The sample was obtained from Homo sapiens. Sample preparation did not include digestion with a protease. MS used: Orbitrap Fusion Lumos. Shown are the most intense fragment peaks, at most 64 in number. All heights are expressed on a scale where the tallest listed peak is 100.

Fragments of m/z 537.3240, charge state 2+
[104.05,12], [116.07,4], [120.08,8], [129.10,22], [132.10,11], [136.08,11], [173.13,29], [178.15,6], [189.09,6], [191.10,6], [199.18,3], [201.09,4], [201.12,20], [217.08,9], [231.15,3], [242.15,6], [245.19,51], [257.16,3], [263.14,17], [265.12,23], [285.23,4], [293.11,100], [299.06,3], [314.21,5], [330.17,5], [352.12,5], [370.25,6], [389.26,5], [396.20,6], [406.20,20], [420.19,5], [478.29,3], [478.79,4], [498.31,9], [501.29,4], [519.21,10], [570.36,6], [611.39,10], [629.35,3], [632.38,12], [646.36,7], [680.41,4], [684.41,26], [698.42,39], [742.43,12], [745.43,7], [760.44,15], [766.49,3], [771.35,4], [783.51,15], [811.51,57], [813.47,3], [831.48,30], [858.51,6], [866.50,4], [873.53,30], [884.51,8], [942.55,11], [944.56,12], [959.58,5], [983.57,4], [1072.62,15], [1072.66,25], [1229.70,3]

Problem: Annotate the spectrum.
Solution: 132.10 is y1 | 263.14 is y2 | 632.38 is y5 | 760.44 is y6 | 873.53 is y7 | 201.12 is b2 | 314.21 is b3 | 570.36 is b5 | 698.42 is b6 | 811.51 is b7 | 942.55 is b8 | 680.41 is b6-H2O | 173.13 is a2 | 783.51 is a7 | 370.25 is int(LQK) | 498.31 is int(LQKQ) | 501.29 is int(KQIM) | 104.05 is imm(M)

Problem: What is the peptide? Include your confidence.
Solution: {"SLLQKQIML": "near certain"}

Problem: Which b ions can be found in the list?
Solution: b2, b3, b5, b6, b7 and b8.

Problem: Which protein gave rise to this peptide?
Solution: Intermembrane lipid transfer protein VPS13B (VPS13B, Q7Z7G8), residues 3178 to 3186.

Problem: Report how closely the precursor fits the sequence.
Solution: The deviation from the calculated m/z of 537.3230 is +1.9 ppm.